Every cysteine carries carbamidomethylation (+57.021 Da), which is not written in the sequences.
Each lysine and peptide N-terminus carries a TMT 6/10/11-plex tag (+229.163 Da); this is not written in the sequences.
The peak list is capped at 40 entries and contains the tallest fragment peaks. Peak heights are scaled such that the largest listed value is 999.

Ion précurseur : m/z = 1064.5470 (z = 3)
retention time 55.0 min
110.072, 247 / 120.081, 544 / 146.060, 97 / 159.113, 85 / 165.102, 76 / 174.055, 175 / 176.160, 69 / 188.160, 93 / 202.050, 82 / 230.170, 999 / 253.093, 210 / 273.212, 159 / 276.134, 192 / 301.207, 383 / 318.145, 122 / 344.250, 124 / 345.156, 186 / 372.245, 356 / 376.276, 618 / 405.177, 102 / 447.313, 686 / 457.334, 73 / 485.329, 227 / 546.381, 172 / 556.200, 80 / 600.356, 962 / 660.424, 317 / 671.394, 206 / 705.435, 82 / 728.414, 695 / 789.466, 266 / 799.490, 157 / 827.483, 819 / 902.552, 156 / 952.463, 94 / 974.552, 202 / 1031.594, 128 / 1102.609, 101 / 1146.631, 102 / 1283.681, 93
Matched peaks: 376.276 (y1 +K); 447.313 (y2 +A); 546.381 (y3 +V); 660.424 (y4 +N); 789.466 (y5 +E); 902.552 (y6 +I); 1031.594 (y7 +E); 1146.631 (y8 +D); 1283.681 (y9 +H); 952.463 (y14^2); 301.207 (b1 +A); 372.245 (b2 +A); 485.329 (b3 +L); 600.356 (b4 +D); 671.394 (b5 +A); 728.414 (b6 +G); 827.483 (b7 +V); 974.552 (b8 +F); 1102.609 (b9 +Q); 273.212 (a1); 344.250 (a2); 457.334 (a3); 799.490 (a7); 253.093 (int(DH)); 276.134 (int(FQ)); 318.145 (int(VW[Dioxidation])); 405.177 (int(SVW[Dioxidation])); 110.072 (immonium H); 120.081 (immonium F); 230.170 (cleaved tag)
Top hit: AALDAGVFQSVW[Dioxidation]VSTDHDEIENVAK
Est. probability: 0.80

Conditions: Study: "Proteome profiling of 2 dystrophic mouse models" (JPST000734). The sample is from Mus musculus. Sample conditions: strain: C57BL/6 background; material: tibialis anterior muscle; health: mixed: healthy and Duchenne muscular dystrophy models; time: 80 weeks of age; multiplexed genotypes: wild type, mdx, mdx52 (3 mice each); fraction: IEF fraction 21. Peptides were produced with trypsin as the protease. The measurements used Q Exactive as the mass spectrometer and HCD for fragmentation.